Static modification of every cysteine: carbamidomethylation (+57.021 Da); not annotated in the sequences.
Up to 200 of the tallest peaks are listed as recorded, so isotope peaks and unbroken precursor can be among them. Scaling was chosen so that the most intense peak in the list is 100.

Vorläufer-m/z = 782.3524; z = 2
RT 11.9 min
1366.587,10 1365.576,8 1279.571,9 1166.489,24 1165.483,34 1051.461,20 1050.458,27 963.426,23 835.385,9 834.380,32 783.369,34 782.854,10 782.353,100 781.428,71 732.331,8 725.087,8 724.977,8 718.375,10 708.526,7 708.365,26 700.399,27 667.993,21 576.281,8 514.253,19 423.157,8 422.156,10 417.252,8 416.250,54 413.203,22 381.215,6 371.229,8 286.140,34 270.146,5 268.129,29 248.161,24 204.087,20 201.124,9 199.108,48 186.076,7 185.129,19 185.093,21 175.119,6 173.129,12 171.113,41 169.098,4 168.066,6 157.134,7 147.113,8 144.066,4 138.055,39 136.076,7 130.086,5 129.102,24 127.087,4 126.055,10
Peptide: TPSLDSEGSNCPATK
Estimated probability: 99%
Runners-up: -
Formula: C62H102N18O27S
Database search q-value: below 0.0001
Source protein: Agrin (Agrn, A2ASQ1)
Measured neutral mass: 1562.690 Da
Peak assignments: 147.11 (y1) | 248.16 (y2) | 416.25 (y4) | 576.28 (y5) | 834.38 (y8) | 963.43 (y9) | 1050.46 (y10) | 1165.48 (y11) | 199.11 (b2) | 286.14 (b3) | 514.25 (b5) | 129.10 (y1-H2O) | 130.09 (y1-NH3) | 268.13 (b3-H2O) | 381.22 (b4-H2O) | 171.11 (a2) | 782.35 (prec 2+) | 169.10 (PA internal) | 173.13 (SL-CO internal) | 185.09 (PS internal) | 201.12 (SL internal) | 270.15 (PAT internal) | 413.20 (PSLD internal) | 417.25 (y4 M+1) | 782.85 (prec 2+ M+1) | 835.39 (y8 M+1) | 1051.46 (y10 M+1) | 1166.49 (y11 M+1)

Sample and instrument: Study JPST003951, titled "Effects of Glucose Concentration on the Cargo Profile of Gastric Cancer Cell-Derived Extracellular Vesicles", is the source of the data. Source organism: Mus musculus. The study asks how glucose availability shapes the cargo of extracellular vesicles released by gastric cancer cells. GAN-KP mouse gastric cancer cells were cultured in normal glucose, high glucose or long-term high glucose (a model of chronic diabetes), and EVs from the conditioned media were profiled by proteomics and transcriptomics. Recorded for this sample: strain: GAN-KP gastric cancer cells; material: extracellular vesicles from conditioned medium. Digested with trypsin. Note that the instrument was Q Exactive.